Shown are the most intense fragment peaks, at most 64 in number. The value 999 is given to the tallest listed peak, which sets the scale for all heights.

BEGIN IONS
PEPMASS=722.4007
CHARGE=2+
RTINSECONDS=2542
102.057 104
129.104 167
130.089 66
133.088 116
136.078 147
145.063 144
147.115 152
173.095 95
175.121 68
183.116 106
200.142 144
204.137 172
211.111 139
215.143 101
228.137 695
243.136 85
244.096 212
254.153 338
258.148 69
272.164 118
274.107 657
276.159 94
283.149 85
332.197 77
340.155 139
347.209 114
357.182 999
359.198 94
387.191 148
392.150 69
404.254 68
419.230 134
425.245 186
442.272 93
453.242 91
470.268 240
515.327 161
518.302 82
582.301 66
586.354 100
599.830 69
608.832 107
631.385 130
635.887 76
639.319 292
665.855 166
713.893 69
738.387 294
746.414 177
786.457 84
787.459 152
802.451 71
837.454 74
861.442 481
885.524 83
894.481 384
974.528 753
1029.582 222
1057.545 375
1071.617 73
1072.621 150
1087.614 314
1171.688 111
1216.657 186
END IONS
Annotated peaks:
102.057	imm. E
129.104	y1-H2O
130.089	y1-NH3
147.115	y1
200.142	a2
211.111	b2-NH3
215.143	int(EI-CO)
228.137	b2
243.136	int(EI)
244.096	int(NE)
258.148	y2-H2O
276.159	y2
340.155	b3-NH3
357.182	b3
404.254	y3
442.272	a4
453.242	b4-NH3
470.268	b4
518.302	y4
599.830	y10-H2O(2+)
608.832	y10(2+)
631.385	y5
665.855	y11(2+)
746.414	y6
861.442	y7
974.528	y8
1087.614	y9
1216.657	y10
Sequence: LNEIIDDLNKEK, probability 99%
Modified residues: none
Monoisotopic mass: 1442.7617 Da
Bond coverage: 11 of 11
Protein match: Probable succinyl-diaminopimelate desuccinylase (CKN69_00170, A0A7Z8G6Y6)
Location: 268-279
Organism: Carnobacterium divergens
Precursor neutral mass: 1442.787 Da
Residues the ladder does not order: none

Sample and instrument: Sample conditions: material: bacterial cells; medium: meat simulation medium; time: exponential growth phase. Protein cleavage by trypsin. Instrument: Q Exactive HF-X (fragmentation by HCD).